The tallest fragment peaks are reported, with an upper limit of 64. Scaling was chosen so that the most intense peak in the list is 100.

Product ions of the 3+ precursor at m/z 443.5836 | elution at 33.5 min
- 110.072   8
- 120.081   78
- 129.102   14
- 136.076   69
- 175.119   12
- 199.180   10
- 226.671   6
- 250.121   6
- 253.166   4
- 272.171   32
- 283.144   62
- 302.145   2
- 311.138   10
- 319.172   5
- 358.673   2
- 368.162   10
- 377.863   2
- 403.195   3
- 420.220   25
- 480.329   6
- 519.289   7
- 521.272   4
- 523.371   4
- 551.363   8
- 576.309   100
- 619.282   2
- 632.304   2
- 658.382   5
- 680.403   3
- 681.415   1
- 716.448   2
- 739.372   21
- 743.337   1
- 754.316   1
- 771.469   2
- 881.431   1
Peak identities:
129.102	y1-H2O
175.119	b3-H2O^2
250.121	y2
253.166	b2-NH3
403.195	y4-NH3
420.220	y4
480.329	b4
521.272	y5
523.371	a5
551.363	b5
632.304	y6-NH3
680.403	b6
Possible peptides:
#1 IRPIAEQTGICK | strong
PTMs: none
Theoretical neutral mass: 1327.7282 Da
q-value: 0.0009
Neutral mass: 1327.729 Da
Order not fixed by the main ion series: I1-I4, G9-I10, C11-K12
Looks chimeric with: FYGVTGSR (2+), giving b2 311.138, y3 319.172, y5 519.289, y6 576.309, y7 739.372

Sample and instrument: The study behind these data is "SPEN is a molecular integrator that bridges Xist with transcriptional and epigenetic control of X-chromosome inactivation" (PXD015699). The sample comes from Mus musculus. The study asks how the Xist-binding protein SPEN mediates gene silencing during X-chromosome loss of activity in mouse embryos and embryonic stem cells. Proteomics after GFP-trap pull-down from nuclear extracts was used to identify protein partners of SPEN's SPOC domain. Experimental condition: material: nuclear extract; extract: GFP-trap immunoprecipitate. Digest: trypsin. Instrument and fragmentation method: Q Exactive HF-X, HCD.